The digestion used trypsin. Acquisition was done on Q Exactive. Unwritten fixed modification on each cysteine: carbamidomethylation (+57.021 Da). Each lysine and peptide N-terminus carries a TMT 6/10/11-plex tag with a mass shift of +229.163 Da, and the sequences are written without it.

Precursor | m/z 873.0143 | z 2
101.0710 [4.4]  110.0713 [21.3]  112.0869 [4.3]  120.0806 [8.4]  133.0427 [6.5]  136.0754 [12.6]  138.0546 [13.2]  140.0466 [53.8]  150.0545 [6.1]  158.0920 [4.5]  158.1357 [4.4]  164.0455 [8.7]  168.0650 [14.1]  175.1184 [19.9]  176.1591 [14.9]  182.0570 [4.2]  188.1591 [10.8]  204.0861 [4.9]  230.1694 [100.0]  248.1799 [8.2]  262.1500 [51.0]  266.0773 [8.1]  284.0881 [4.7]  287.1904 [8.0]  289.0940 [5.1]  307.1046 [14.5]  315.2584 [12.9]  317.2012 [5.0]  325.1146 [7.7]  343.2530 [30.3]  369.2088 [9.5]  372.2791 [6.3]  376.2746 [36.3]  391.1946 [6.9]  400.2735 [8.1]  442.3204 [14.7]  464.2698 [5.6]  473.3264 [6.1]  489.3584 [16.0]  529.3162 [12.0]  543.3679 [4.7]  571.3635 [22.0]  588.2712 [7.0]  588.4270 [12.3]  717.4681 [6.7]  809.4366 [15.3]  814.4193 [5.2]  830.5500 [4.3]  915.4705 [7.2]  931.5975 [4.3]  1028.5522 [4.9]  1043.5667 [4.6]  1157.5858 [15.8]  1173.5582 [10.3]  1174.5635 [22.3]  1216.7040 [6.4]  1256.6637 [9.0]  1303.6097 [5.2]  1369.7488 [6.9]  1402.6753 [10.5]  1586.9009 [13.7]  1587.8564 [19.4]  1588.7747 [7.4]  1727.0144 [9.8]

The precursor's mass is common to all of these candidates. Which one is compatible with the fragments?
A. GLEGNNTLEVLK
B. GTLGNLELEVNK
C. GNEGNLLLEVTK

Choice A (GLEGNNTLEVLK). How many b and y ions does each candidate match? 16 for A, 3 for B and 5 for C.

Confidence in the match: 0.99
Assignments: 230.1694 [cleaved tag], 287.1904 [b1], 372.2791 [a2], 376.2746 [y1], 400.2735 [b2], 489.3584 [y2], 529.3162 [b3], 588.4270 [y3], 717.4681 [y4], 814.4193 [b6], 830.5500 [y5], 915.4705 [b7], 931.5975 [y6], 1028.5522 [b8], 1157.5858 [b9], 1216.7040 [y9], 1256.6637 [b10], 1369.7488 [b11]